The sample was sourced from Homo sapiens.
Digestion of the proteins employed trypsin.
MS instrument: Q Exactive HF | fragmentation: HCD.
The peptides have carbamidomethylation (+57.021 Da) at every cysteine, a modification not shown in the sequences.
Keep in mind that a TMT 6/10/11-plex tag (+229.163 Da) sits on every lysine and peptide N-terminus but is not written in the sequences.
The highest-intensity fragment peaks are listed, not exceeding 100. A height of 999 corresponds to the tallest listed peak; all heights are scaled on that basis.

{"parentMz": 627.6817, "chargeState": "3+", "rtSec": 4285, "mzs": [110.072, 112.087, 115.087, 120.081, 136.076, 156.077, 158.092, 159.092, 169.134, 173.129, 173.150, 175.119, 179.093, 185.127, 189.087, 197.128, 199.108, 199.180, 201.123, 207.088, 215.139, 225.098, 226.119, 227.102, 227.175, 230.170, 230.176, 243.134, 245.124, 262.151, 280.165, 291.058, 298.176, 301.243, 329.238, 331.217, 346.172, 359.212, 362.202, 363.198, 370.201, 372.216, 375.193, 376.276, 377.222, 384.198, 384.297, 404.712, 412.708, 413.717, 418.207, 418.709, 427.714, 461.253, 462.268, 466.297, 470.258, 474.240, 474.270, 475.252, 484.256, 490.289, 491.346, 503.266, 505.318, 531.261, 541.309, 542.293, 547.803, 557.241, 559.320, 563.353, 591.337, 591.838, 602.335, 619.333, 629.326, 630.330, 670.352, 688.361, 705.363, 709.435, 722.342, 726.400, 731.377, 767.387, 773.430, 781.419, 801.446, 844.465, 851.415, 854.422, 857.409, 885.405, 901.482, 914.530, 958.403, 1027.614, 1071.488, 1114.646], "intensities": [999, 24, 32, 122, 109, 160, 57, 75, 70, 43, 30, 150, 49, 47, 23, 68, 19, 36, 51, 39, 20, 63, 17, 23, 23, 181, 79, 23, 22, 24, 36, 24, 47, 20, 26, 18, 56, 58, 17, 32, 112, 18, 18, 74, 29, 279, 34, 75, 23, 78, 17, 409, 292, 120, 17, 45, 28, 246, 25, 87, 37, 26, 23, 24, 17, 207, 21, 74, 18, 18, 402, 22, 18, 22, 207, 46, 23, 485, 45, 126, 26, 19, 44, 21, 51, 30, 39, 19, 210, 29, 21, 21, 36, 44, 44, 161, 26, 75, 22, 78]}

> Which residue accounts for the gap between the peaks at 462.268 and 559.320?
The gap is 97.052, which matches proline (P), residue mass 97.053.

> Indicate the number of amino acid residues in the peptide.
15 residues in total.

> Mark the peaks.
110.072 [H immonium] | 112.087 [R-NH3 immonium] | 158.092 [y1-NH3] | 169.134 [PV-CO internal] | 173.129 [SL-CO internal] | 175.119 [y1] | 189.087 [TS internal] | 197.128 [PV internal] | 199.108 [EP-CO internal] | 199.180 [LI-CO internal] | 201.123 [SL internal] | 207.088 [HS-H2O internal] | 215.139 [IE-CO internal] | 225.098 [HS internal] | 227.102 [EP internal] | 227.175 [LI internal] | 230.170 [intact tag] | 243.134 [IE internal] | 245.124 [y2-NH3] | 262.151 [y2] | 280.165 [y5^2+] | 298.176 [PVT internal] | 331.217 [a1] | 346.172 [y3-NH3] | 359.212 [b1] | 363.198 [y3] | 375.193 [b5-H2O^2+] | 384.198 [b5^2+] | 418.709 [b6-H2O^2+] | 427.714 [b6^2+] | 462.268 [y4] | 474.240 [b2] | 475.252 [b7-H2O^2+] | 484.256 [b7^2+] | 503.266 [a3] | 531.261 [b3] | 541.309 [y5-H2O] | 542.293 [y5-NH3] | 559.320 [y5] | 602.335 [a4] | 630.330 [b4] | 670.352 [y6-H2O] | 688.361 [y6] | 767.387 [b5] | 801.446 [y7] | 854.422 [b6] | 914.530 [y8] | 1027.614 [y9] | 1114.646 [y10]

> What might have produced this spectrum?
EN(+0.98)GVHSLIIEPVTSR (prob. 99%)